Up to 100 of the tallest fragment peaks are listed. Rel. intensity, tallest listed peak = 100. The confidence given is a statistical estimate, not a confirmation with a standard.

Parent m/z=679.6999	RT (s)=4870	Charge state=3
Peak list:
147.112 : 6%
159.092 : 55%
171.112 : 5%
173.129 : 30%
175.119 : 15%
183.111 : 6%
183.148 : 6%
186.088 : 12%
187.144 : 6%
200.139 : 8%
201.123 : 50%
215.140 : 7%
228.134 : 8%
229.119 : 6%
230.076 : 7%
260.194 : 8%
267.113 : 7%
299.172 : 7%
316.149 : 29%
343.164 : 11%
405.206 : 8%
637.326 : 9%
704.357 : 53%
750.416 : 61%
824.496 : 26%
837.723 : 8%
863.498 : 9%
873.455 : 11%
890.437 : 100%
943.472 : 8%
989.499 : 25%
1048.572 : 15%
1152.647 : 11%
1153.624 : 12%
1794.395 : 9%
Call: ITHADLVLGQVWGEITER
Conf.: very likely, 90%
Mods: none; Mass error: +4.3 ppm; Intensity explained: 69%; Bonds covered: 8 of 17; Stretches of unproven order: I1-T2, H3-V7, G9-Q10, G13-I15, T16-E17
Assigned peaks:
imm(W): 159.092
internal-LG: 171.112
y1: 175.119
internal-GQ: 186.088
a2: 187.144
internal-QV-CO: 200.139
internal-DL-CO: 201.123
b2: 215.140
internal-QV: 228.134
internal-DL: 229.119
internal-LGQ: 299.172
y3: 405.206
y6: 704.357
b7: 750.416
b8: 863.498
y7: 890.437
y8: 989.499
b10: 1048.572

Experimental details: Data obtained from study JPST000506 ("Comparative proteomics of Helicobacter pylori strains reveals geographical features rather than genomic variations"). Recorded for this sample: organism: Helicobacter pylori. Protease: trypsin.